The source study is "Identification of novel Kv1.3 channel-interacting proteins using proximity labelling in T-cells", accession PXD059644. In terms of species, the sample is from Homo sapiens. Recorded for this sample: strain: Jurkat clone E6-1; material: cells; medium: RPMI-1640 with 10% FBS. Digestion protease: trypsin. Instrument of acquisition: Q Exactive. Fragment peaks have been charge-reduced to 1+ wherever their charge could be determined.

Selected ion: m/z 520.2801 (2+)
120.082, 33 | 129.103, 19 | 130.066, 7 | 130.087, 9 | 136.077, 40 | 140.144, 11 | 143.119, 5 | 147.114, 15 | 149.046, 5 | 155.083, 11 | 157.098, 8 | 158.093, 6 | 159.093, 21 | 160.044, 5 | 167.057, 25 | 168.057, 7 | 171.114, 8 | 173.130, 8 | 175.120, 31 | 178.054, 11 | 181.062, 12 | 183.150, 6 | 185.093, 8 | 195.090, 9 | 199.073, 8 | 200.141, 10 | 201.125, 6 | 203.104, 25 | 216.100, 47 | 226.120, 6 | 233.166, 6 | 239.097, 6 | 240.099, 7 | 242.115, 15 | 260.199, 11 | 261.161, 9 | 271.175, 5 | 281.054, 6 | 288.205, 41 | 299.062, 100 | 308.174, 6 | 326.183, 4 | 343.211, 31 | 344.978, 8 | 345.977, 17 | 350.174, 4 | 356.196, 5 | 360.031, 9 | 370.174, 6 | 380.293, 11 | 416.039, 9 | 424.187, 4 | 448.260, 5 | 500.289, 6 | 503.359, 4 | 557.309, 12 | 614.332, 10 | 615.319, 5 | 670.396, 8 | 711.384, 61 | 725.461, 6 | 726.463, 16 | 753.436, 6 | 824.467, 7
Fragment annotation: y1 +R at 175.12, y2 +L at 288.21, y5 +PGD at 557.31, y6 +G at 614.33, y7 +P at 711.38, y7^2 at 356.20, y8 +L at 824.47, b2 +SQ at 216.10, y1-NH3 at 158.09, y2-NH3 at 271.18, b2-NH3 at 199.07, internal-PGPGD at 424.19
Proposed sequence: SQLPGPGDLR
Assignment confidence: very high
Other candidates: none
Modified residues: none; Precursor mass error: -0.2 ppm; Share of listed intensity explained: 27%; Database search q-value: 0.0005; Protein match: RUN and FYVE domain-containing protein 1 (RUFY1, Q96T51); Species: Homo sapiens; Measured neutral mass: 1038.546 Da